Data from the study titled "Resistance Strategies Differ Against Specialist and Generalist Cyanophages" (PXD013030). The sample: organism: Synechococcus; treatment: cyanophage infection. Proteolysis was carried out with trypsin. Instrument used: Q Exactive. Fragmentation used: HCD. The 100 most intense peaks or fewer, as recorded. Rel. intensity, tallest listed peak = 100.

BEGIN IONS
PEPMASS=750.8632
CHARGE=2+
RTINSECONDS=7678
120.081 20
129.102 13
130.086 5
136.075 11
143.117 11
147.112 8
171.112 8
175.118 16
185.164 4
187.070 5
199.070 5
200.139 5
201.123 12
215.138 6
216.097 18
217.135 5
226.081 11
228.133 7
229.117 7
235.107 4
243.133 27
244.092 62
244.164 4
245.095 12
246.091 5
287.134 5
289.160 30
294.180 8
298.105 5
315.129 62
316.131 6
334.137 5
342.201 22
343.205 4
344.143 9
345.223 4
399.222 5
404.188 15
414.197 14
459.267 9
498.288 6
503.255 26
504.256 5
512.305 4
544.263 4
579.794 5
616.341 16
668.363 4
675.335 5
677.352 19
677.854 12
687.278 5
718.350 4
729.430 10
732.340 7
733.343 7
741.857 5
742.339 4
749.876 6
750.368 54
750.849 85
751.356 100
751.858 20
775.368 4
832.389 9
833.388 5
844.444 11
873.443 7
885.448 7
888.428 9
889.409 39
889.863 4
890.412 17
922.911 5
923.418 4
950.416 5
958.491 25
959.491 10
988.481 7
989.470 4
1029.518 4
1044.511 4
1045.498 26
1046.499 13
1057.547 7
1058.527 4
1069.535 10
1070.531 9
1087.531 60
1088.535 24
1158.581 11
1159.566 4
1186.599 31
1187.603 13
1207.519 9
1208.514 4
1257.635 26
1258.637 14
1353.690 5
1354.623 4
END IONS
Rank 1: NEAVENDLIVDNR (secure)
Modified residues: none
Formula: C61H101N19O25
Calculated monoisotopic mass: 1499.7216 Da
Error: -6.5 ppm
Matched intensity: 43%
Backbone bonds with an ion: 10 of 12
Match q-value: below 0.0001
Precursor neutral mass: 1499.712 Da
Order not shown by the fragments: N1-E2, D7-L8
Explained peaks:
143.117  internal AV-28
171.112  internal AV
175.118  y1
201.123  internal VE-28
216.097  a2
226.081  b2-18
229.117  internal VE
244.092  b2
245.095  b2+i
287.134  a3
289.160  y2
298.105  b3-17
315.129  b3
316.131  b3+i
342.201  internal DLI
343.205  internal DLI+i
404.188  y3
414.197  b4
503.255  y4
504.256  y4+i
616.341  y5
741.857  prec-18(2+)
844.444  y7
958.491  y8
959.491  y8+i
1087.531  y9
1088.535  y9+i
1186.599  y10
1187.603  y10+i
1257.635  y11
1258.637  y11+i